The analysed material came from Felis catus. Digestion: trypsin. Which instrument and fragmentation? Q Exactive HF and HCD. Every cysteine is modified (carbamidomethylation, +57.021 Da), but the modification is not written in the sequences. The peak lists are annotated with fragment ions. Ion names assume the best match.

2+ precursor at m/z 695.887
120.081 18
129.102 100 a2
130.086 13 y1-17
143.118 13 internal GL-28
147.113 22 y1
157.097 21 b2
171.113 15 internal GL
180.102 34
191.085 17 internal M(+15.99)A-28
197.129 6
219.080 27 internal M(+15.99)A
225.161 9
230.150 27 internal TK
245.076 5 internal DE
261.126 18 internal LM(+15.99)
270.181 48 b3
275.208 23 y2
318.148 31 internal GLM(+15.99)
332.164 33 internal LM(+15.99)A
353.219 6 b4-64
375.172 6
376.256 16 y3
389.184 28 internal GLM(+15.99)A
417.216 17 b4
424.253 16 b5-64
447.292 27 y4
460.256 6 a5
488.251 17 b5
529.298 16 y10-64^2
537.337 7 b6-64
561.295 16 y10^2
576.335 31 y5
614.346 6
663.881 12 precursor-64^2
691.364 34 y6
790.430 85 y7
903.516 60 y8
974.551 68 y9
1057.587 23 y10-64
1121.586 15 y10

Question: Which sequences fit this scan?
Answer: VGLM(+15.99)AIVDEATKK
Estimated probability: 99%
Runners-up: none close

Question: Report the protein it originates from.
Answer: Apolipoprotein A-I (APOA1, A0ABI7YH13), residues 300 to 312.